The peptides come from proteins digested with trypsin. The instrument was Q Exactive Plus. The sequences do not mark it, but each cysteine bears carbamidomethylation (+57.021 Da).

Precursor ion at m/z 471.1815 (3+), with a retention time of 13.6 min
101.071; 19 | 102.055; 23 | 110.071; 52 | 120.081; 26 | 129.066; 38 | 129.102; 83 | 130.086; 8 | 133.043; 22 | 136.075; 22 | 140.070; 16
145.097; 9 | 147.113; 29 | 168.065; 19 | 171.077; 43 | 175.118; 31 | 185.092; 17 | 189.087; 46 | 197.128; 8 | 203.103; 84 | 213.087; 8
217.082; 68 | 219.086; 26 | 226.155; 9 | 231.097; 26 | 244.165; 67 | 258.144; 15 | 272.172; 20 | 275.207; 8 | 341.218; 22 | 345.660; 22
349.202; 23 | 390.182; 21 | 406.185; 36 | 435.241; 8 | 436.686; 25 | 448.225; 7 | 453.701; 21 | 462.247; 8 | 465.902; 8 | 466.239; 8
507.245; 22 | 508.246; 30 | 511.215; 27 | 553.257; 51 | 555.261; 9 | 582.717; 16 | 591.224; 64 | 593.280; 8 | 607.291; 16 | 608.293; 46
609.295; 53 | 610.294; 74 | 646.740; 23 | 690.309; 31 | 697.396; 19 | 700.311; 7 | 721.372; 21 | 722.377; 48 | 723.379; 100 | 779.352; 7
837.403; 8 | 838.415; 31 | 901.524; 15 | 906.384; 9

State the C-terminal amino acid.
Arginine, symbol R.

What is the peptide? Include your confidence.
TECDSEHFACR, probability 0.99

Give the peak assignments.
mz,ion
203.103,a_2
591.224,y_9 2+
110.071,imm. H
553.257,y_4
406.185,y_3
690.309,y_5
175.118,y_1
511.215,y_8 2+
231.097,b_2
120.081,imm. F
102.055,imm. E
646.740,y_10-H2O 2+
345.660,y_5 2+
133.043,imm. C(cam)
453.701,y_7 2+
582.717,y_9-NH3 2+
906.384,y_7
213.087,b_2-H2O

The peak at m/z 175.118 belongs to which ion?
m/z 175.118 corresponds to y_1, i.e. the last residue (R), charge 1+.

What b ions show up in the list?
b2.

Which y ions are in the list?
y1, y3, y4, y5, y7, y8 and y9.

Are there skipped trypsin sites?
None present.